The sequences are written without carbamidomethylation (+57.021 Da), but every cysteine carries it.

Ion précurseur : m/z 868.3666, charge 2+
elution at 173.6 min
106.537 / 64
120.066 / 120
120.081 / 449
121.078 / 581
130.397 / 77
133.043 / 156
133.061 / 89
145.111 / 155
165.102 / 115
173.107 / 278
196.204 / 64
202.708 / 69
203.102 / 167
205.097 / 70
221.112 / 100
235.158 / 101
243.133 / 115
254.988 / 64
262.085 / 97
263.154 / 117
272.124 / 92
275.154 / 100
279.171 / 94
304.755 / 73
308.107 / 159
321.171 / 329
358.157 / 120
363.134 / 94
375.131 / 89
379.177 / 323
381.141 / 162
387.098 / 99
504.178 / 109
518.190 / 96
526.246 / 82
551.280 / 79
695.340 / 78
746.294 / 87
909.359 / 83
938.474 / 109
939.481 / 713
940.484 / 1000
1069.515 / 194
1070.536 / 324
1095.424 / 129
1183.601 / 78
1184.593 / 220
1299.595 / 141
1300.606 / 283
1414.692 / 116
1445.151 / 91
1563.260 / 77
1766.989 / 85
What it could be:
#1 LEDCVEYADIFCTT: 99%
PTMs: only the fixed ones; Formula: C74H110N16O28S2; Error: +4.0 ppm; Intensity explained: 21%; Backbone bonds with an ion: 9 of 13; Precursor neutral mass: 1734.719 Da; Order not fixed by the main ion series: L1-E2, V5-E6, A8-D9, I10-F11
Assignments: imm(F) at 120.081 | y(2)-H2O at 203.102 | y(3) at 381.141 | imm(C(cam)) at 133.043 | b(9) at 1095.424 | y(1) at 120.066 | b(3) at 358.157 | b(2) at 243.133 | y(2) at 221.112 | b(4) at 518.190 | y(3)-H2O at 363.134 | b(6) at 746.294 | b(7) at 909.359

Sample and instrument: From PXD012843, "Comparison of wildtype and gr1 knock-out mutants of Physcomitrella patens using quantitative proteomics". Biological source: Physcomitrium patens. Experimental condition: material: protonema; treatment: high light; time: 1 h; mixed genotypes: wild type background (plastid roGFP2 sensor line) and gr1 knockout. The protein sample was treated with trypsin for digestion. Mass spectrometer: Q Exactive. Fragmentation method: HCD.